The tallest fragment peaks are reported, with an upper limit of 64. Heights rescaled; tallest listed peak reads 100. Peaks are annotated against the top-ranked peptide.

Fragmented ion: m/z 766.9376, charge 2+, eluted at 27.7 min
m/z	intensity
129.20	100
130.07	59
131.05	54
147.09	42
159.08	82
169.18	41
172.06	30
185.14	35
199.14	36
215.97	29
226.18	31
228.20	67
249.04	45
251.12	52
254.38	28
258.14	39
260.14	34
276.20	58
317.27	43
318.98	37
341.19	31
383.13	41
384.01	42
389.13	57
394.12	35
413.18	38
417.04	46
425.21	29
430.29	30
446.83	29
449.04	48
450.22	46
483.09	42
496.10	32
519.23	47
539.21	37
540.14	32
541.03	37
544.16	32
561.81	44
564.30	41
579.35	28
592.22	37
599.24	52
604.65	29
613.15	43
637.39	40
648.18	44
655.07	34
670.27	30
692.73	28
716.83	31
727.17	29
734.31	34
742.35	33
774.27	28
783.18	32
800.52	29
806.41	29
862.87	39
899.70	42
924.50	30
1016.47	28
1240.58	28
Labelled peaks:
147.09 y1 +K
260.14 y2 +L
317.27 y3 +G
430.29 y4 +I
800.52 y7 +ELQ
899.70 y8 +V
276.20 b2 +KF
129.20 y1-H2O
1240.58 y11-NH3
258.14 b2-H2O
Hits:
* KFQETVELQIGLK [very high, 99%]
Formula: C70H117N17O21 | Monoisotopic mass: 1531.8610 Da | Precursor mass error: -0.2 ppm | Bond coverage: 7 of 12 | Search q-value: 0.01 | Precursor neutral mass: 1531.861 Da | Residues whose order the peaks leave open: K1-F2, Q3-T5, E7-Q9

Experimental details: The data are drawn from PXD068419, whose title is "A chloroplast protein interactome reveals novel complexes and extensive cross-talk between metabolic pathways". In terms of species, the sample is from Chlamydomonas reinhardtii. The sample was digested using trypsin. Mass spectrometer used: Orbitrap Fusion Lumos. Fragment masses are of low resolution, good to about 0.5 m/z.